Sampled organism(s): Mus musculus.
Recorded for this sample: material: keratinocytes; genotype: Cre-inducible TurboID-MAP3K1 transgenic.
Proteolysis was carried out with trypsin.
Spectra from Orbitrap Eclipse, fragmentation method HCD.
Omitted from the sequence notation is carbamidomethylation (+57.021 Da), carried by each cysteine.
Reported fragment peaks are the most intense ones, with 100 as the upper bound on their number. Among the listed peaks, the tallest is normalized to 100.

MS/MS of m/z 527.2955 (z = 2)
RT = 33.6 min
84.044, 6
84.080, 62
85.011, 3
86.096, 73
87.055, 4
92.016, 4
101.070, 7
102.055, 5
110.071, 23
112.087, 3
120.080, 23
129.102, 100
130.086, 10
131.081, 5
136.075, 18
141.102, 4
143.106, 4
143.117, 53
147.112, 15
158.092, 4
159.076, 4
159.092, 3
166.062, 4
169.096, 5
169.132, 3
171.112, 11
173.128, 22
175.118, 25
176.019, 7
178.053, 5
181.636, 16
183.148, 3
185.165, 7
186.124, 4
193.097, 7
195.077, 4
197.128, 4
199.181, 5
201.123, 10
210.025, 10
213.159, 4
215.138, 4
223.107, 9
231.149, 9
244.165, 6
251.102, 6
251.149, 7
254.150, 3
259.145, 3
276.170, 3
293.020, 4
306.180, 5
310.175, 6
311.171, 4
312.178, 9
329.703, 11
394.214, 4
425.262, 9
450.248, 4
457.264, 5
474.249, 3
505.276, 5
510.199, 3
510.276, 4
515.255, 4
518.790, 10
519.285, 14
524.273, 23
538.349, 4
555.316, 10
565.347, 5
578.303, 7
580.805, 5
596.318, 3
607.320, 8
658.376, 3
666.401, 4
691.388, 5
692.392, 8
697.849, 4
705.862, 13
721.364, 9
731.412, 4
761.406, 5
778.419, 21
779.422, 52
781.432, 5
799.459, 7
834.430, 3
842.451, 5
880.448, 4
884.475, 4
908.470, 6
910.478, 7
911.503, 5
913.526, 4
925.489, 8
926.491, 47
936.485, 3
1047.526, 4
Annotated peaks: 175.118 y1 +R, 450.248 y3 +FQ, 578.303 y4 +Q, 691.388 y5 +L, 778.419 y6 +S, 925.489 y7 +F, 276.170 b2 +KF, 158.092 y1-NH3, 259.145 b2-NH3, 84.044 imm. Q-NH3, 84.080 imm. K-NH3, 86.096 imm. L/I, 101.070 imm. Q, 112.087 imm. R-NH3, 120.080 imm. F
Best candidate: KFSLQFQR
Conf.: very strong, 99%
Alternative assignments: none
Error: -0.3 ppm; Bonds covered: 6 of 7; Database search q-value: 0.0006; Organism: Mus musculus